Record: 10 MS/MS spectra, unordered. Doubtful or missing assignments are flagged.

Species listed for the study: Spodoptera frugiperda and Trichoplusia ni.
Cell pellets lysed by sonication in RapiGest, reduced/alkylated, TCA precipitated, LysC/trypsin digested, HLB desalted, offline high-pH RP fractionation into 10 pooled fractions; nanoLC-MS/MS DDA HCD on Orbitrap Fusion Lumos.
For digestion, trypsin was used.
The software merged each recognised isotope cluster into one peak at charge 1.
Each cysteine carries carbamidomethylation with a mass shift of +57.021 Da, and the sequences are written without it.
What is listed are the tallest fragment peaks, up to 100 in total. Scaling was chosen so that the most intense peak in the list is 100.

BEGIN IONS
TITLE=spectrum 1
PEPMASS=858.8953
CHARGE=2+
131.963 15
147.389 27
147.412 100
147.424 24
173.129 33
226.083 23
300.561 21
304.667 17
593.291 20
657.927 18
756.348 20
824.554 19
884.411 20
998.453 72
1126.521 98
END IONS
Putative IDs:
  SIENFQNQYTSTER (highly likely)
Explained peaks:
593.291 y(5)
756.348 y(6)
884.411 y(7)
998.453 y(8)
1126.521 y(9)
173.129 a(2)

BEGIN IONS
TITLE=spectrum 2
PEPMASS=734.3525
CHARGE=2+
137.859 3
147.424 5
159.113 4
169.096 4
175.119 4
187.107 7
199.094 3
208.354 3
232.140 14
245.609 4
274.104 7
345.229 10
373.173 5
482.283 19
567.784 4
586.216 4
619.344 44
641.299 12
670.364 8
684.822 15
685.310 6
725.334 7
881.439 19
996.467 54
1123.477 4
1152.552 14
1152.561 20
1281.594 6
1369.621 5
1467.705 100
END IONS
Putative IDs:
  VSEGVDFDHHLGR (almost certain)
Explained peaks:
175.119 y(1)
232.140 y(2)
345.229 y(3)
482.283 y(4)
619.344 y(5)
881.439 y(7)
996.467 y(8)
1152.552 y(10)
1281.594 y(11)
641.299 y(11)^2
684.822 y(12)^2
187.107 b(2)
373.173 b(4)
1123.477 b(10)
567.784 y(10)-H2O^2
169.096 b(2)-H2O
159.113 a(2)
1467.705 prec
274.104 internal-SEG

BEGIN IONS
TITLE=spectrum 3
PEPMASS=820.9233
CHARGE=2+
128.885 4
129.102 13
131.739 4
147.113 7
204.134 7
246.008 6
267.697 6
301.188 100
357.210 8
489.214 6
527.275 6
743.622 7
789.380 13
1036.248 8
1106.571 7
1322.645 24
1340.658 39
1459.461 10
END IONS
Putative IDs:
  KLDVNNAHVDSFPGK (highly likely)
Explained peaks:
147.113 y(1)
204.134 y(2)
301.188 y(3)
357.210 b(3)
1106.571 b(10)
1340.658 b(12)
129.102 y(1)-H2O
1322.645 b(12)-H2O

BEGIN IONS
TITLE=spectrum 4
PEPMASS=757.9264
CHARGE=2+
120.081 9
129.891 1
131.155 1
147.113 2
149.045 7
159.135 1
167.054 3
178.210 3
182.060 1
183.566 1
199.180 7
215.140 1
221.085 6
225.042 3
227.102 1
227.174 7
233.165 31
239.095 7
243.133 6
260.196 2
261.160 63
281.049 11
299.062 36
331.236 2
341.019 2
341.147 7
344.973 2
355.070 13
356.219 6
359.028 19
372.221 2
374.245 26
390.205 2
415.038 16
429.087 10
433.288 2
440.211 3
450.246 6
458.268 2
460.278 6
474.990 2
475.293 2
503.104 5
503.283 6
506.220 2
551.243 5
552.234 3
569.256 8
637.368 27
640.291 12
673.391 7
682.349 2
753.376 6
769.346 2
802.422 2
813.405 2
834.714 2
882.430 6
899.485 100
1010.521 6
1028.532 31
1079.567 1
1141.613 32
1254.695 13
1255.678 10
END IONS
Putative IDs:
  IFLLEPENVEALK (almost certain)
Explained peaks:
147.113 y(1)
260.196 y(2)
331.236 y(3)
460.278 y(4)
673.391 y(6)
899.485 y(8)
450.246 y(8)^2
1028.532 y(9)
1141.613 y(10)
1254.695 y(11)
261.160 b(2)
374.245 b(3)
1010.521 y(9)-H2O
233.165 a(2)
199.180 internal-LL-CO
215.140 internal-LE-CO
227.102 internal-EP
227.174 internal-LL
243.133 internal-LE
341.147 internal-PEN
356.219 internal-LLE
569.256 internal-PENVE
640.291 internal-PENVEA
120.081 immonium F

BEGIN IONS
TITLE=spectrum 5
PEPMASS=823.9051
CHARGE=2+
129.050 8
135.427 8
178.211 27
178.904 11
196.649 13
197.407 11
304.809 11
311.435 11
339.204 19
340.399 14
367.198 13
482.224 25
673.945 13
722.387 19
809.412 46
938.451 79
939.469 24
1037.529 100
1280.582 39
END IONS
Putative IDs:
  [Gln->pyro-Glu]-QAALDQVESTFEGLR (highly likely)
Explained peaks:
722.387 y(6)
809.412 y(7)
938.451 y(8)
1037.529 y(9)
367.198 b(4)
482.224 b(5)
339.204 a(4)

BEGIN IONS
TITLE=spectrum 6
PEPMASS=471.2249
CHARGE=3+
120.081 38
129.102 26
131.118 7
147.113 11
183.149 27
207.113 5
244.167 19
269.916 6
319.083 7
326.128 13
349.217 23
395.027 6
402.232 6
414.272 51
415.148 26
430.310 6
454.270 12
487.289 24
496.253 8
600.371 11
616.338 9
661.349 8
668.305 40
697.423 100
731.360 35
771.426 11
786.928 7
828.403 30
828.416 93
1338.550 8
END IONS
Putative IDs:
  FSM[Oxidation]M[Oxidation]GEPIDKPK (highly likely)
Explained peaks:
147.113 y(1)
244.167 y(2)
487.289 y(4)
600.371 y(5)
697.423 y(6)
349.217 y(6)^2
129.102 y(1)-H2O
207.113 a(2)
454.270 internal-PIDK
120.081 immonium F

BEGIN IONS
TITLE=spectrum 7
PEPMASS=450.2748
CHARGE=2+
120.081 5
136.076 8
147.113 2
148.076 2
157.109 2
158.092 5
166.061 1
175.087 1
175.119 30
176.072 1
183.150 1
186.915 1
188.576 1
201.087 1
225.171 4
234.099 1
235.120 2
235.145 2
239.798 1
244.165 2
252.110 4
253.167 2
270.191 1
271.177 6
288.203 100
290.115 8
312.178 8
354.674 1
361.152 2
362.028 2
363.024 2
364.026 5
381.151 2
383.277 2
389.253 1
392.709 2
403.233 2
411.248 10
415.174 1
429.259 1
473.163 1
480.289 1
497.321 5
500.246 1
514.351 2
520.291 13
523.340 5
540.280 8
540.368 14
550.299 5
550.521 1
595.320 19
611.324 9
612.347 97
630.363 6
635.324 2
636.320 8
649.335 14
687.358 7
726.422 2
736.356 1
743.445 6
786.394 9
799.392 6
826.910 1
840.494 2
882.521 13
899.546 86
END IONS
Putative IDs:
  RLLNDLR (more likely than not)
  RLINDLR (less likely)
Mass alone cannot separate the I and L versions.
Explained peaks under the best match:
175.119 y(1)
288.203 y(2)
403.233 y(3)
630.363 y(5)
743.445 y(6)
270.191 b(2)
383.277 b(3)
497.321 b(4)
612.347 b(5)
157.109 y(1)-H2O
158.092 y(1)-NH3
271.177 y(2)-NH3
500.246 y(4)-NH3
726.422 y(6)-NH3
253.167 b(2)-NH3
480.289 b(4)-NH3
595.320 b(5)-NH3
899.546 prec

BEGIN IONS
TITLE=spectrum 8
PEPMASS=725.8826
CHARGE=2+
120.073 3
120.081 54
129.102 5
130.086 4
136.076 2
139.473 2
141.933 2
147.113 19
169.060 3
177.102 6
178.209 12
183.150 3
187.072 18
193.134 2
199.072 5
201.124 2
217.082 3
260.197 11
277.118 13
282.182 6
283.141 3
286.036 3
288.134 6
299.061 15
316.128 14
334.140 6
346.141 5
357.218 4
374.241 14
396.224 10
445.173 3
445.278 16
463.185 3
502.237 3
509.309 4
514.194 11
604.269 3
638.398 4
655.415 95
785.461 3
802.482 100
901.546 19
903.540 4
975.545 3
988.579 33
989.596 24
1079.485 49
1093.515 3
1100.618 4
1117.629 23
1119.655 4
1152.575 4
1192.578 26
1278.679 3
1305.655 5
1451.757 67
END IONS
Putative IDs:
  EGFESVFPLANLK (almost certain)
Explained peaks:
147.113 y(1)
260.197 y(2)
374.241 y(3)
445.278 y(4)
655.415 y(6)
802.482 y(7)
901.546 y(8)
988.579 y(9)
1117.629 y(10)
187.072 b(2)
334.140 b(3)
463.185 b(4)
129.102 y(1)-H2O
130.086 y(1)-NH3
357.218 y(3)-NH3
785.461 y(7)-NH3
169.060 b(2)-H2O
316.128 b(3)-H2O
445.173 b(4)-H2O
199.072 internal-ES-H2O
217.082 internal-ES
277.118 internal-FE
282.182 internal-PLA
396.224 internal-PLAN
509.309 internal-PLANL
120.081 immonium F

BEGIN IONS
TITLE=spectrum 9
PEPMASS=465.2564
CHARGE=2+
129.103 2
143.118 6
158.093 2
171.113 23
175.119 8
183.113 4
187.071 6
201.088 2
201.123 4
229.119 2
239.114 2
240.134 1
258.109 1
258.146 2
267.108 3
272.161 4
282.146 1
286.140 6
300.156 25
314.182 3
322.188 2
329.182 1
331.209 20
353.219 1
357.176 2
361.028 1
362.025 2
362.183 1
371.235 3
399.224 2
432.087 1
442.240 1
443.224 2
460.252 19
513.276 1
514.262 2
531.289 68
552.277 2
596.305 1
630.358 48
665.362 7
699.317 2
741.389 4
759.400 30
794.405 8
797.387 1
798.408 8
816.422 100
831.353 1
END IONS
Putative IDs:
  LGEVAEGVR (almost certain)
Explained peaks:
175.119 y(1)
331.209 y(3)
460.252 y(4)
531.289 y(5)
630.358 y(6)
759.400 y(7)
816.422 y(8)
171.113 b(2)
300.156 b(3)
399.224 b(4)
158.093 y(1)-NH3
314.182 y(3)-NH3
442.240 y(4)-H2O
443.224 y(4)-NH3
513.276 y(5)-H2O
514.262 y(5)-NH3
741.389 y(7)-H2O
798.408 y(8)-H2O
282.146 b(3)-H2O
143.118 a(2)
272.161 a(3)
187.071 internal-GE
201.088 internal-AE
201.123 internal-EV-CO
229.119 internal-EV
258.109 internal-AEG
286.140 internal-GEV
357.176 internal-GEVA

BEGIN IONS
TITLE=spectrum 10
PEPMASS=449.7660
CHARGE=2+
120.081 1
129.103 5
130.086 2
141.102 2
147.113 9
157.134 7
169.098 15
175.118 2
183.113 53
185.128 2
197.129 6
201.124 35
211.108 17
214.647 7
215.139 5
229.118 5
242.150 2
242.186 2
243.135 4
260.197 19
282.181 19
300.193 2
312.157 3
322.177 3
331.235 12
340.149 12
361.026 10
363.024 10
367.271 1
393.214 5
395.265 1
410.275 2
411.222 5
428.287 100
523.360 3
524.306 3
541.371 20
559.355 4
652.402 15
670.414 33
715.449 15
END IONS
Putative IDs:
  EVELPALK (almost certain)
Explained peaks:
147.113 y(1)
260.197 y(2)
331.235 y(3)
428.287 y(4)
214.647 y(4)^2
541.371 y(5)
670.414 y(6)
229.118 b(2)
129.103 y(1)-H2O
130.086 y(1)-NH3
242.186 y(2)-H2O
410.275 y(4)-H2O
652.402 y(6)-H2O
211.108 b(2)-H2O
340.149 b(3)-H2O
201.124 a(2)
141.102 internal-PA-CO
157.134 internal-AL-CO
169.098 internal-PA
185.128 internal-AL
215.139 internal-EL-CO
243.135 internal-EL
282.181 internal-LPA
395.265 internal-LPAL
411.222 internal-ELPA